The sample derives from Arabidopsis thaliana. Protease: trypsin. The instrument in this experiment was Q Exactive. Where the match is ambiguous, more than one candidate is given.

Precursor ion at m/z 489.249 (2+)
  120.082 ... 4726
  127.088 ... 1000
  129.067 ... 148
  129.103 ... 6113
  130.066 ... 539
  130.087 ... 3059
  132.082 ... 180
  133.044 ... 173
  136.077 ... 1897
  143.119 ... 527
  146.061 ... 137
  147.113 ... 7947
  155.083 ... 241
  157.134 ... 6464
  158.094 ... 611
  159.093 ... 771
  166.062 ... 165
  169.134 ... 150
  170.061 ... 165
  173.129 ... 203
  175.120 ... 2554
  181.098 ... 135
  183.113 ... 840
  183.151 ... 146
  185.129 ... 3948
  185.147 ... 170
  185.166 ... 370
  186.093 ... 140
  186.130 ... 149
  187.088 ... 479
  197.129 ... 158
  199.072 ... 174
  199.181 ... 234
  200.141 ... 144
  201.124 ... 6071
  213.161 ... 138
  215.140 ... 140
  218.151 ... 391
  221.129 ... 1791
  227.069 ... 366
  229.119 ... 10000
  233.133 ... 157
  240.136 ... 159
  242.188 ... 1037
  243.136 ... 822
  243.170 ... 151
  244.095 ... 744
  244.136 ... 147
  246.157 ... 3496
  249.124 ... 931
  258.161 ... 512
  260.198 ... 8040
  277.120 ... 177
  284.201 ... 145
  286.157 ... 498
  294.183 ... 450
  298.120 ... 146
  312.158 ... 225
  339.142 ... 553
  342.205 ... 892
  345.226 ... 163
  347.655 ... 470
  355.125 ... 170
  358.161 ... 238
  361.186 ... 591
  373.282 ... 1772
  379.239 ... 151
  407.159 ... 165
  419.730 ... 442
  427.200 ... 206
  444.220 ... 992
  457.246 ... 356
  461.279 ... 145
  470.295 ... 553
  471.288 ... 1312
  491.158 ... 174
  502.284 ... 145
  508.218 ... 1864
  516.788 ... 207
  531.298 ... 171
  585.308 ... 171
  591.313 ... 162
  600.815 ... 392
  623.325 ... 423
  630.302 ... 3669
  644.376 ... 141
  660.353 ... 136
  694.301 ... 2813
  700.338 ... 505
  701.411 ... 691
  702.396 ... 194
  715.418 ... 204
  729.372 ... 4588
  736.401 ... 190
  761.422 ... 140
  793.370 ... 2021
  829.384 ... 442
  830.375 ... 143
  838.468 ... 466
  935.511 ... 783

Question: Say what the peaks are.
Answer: a2 at 157.134; y1-NH3 at 158.094; imm W at 159.093; y1 at 175.120; b2 at 185.129; y2 at 246.157; b3 at 284.201; y5-NH3^2+ at 339.142; y5^2+ at 347.655; y3 at 361.186; y4-CH4SO at 444.220; y4 at 508.218; y5-CH4SO at 630.302; y5 at 694.301; y6-CH4SO at 729.372; y6 at 793.370

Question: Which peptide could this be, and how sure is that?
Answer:
#1 AIVWM[Oxidation]DAR - high, 99%